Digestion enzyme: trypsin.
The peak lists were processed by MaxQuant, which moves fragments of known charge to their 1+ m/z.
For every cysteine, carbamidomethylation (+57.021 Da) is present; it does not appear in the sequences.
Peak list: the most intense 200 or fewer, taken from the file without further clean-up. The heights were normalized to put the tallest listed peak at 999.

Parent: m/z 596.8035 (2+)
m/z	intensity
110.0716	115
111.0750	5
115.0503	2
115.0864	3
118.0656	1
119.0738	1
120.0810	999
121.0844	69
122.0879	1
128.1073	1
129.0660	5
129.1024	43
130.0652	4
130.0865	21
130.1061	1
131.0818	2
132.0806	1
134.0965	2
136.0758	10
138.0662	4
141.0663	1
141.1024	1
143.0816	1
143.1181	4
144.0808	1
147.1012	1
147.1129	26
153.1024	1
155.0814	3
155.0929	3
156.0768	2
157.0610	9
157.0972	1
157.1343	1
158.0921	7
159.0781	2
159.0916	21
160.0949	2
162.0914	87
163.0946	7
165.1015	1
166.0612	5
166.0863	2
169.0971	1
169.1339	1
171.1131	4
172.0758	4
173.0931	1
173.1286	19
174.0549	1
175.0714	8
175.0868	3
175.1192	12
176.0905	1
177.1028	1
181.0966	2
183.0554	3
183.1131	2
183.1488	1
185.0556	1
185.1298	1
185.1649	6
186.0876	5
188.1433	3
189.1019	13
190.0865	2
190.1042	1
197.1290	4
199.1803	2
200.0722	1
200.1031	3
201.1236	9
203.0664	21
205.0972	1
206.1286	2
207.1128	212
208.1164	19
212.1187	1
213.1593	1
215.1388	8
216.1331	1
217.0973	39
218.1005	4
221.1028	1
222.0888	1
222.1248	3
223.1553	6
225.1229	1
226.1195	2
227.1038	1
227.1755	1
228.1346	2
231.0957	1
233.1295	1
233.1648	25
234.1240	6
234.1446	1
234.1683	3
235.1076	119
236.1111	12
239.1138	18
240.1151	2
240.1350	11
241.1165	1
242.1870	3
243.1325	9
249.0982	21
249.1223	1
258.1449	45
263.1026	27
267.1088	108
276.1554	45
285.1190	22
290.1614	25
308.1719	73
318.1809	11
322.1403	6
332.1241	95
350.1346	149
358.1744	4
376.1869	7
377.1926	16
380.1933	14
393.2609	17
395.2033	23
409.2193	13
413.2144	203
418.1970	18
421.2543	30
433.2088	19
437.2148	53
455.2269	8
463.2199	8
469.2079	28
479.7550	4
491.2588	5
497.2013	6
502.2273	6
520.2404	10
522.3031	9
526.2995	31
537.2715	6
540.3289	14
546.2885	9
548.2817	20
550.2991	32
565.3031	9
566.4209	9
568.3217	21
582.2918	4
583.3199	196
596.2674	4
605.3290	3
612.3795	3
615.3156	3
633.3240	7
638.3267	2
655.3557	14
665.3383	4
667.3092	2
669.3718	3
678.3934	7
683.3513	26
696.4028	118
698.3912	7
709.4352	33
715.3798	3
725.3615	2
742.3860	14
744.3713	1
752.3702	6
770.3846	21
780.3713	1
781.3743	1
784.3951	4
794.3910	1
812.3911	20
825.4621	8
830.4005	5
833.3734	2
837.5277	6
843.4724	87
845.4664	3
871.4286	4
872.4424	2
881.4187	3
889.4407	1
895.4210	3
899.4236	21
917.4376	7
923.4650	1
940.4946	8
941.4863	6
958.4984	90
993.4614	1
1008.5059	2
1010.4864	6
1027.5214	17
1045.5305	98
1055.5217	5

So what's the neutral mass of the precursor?
In daltons, 1191.592, from (m/z − 1.00728) × 2.

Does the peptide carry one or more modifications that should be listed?
The answer is no.

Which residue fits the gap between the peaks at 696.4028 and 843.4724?
The interval measures 147.0696 and matches phenylalanine (F), residue mass 147.0684.

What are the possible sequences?
FSDFLGLHEK (high)

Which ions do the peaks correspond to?
mz,ion
120.0810,Imm-F
207.1128,a2
413.2144,y3
583.3199,y5
350.1346,b3
235.1076,b2
696.4028,y6
110.0716,Imm-H
267.1088,int. HE
1045.5305,y9
332.1241,b3-H2O
958.4984,y8
843.4724,y7
308.1719,int. GLH
121.0844,Imm-F 13C
437.2148,int. GLHE
258.1449,y2-H2O
276.1554,y2
129.1024,y1-H2O
217.0973,b2-H2O
526.2995,y4
421.2543,int. LGLH
469.2079,a4
263.1026,int. DF
147.1129,y1
395.2033,y3-H2O
249.0982,int. HE-H2O
203.0664,int. SD
130.0865,y1-NH3
208.1164,a2 13C
433.2088,int. DFLG
239.1138,int. HE-CO
1027.5214,y9-H2O
380.1933,int. LHE
236.1111,b2 13C
318.1809,int. FLG
825.4621,y7-H2O
940.4946,y8-H2O
463.2199,int. SDFL
175.0714,int. SD-CO
678.3934,y6-H2O
376.1869,int. DFL
322.1403,a3
497.2013,b4
111.0750,Imm-H 13C
218.1005,b2-H2O 13C
479.7550,y8 2+
171.1131,int. LG
143.1181,int. LG-CO
667.3092,b6
240.1151,int. HE-CO 13C
130.1061,y1-H2O 13C
185.0556,int. SD-H2O
122.0879,Imm-F 13C2

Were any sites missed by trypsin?
No site was missed.

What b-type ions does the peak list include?
b2, b3, b4 and b6.

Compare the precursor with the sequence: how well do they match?
The expected m/z is 596.8035, making the error 0.0 ppm.

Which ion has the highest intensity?
m/z 120.0810, ion Imm-F, the immonium ion of phenylalanine.